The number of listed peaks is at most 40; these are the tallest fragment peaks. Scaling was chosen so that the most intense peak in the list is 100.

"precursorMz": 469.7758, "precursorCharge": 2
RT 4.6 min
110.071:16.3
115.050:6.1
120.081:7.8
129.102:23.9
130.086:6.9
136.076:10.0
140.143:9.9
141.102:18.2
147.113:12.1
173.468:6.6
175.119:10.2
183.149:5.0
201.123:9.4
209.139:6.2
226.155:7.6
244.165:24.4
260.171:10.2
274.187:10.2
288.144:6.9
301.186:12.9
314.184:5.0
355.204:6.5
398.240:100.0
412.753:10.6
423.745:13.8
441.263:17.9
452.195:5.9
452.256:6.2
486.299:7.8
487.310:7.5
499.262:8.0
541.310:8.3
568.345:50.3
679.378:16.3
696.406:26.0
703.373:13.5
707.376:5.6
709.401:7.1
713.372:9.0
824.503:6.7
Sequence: K(gg)QGIPGPK
Confidence in the match: confident, 99%
PTMs: a diglycine remnant of ubiquitin on K1 | Elemental formula: C41H71N13O12 | Error: +2.7 ppm | Bond coverage: 6 of 7 | Stretches of unproven order: G3-I4
What each peak is: [(147.113, "y1"), (244.165, "y2"), (301.186, "y3"), (398.240, "y4"), (568.345, "y6"), (696.406, "y7"), (541.310, "b4"), (129.102, "y1-H2O"), (130.086, "y1-NH3"), (226.155, "y2-H2O"), (679.378, "y7-NH3")]

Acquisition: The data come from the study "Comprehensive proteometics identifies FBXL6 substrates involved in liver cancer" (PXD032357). The origin of the sample is Mus musculus. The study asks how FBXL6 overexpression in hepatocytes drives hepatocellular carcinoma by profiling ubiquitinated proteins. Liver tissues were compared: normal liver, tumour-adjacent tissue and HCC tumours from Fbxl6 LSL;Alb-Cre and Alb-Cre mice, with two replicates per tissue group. Conditions of this sample: material: liver tissue; health: normal tissue. Peptides were generated by digestion with trypsin. The fragmentation method was HCD, and the measurements were made on Orbitrap Fusion.